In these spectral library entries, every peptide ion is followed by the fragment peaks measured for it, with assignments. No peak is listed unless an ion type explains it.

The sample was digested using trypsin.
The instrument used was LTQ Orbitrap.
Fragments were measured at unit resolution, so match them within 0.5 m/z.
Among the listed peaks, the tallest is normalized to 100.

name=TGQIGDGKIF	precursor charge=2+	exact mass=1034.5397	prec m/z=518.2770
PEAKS
(636.34 | 100) <y6>
(870.47 | 79) <b9>
(749.45 | 59) <y7>
(637.34 | 50) <y6 isotope>
(400.19 | 49) <b4>
(287.08 | 41) <b3>
(757.42 | 39) <b8>
(871.49 | 38) <b9 isotope>
(750.48 | 24) <y7 isotope>
(165.98 | 23) <y1>
(464.28 | 20) <y4>
(439.18 | 19) <b5-H2O>
(758.36 | 16) <b8 isotope>
(372.21 | 16) <a4>
(279.14 | 16) <y2>
(579.34 | 14) <y5>
(457.24 | 13) <b5>
(572.34 | 11) <b6>
Reliability: 0.99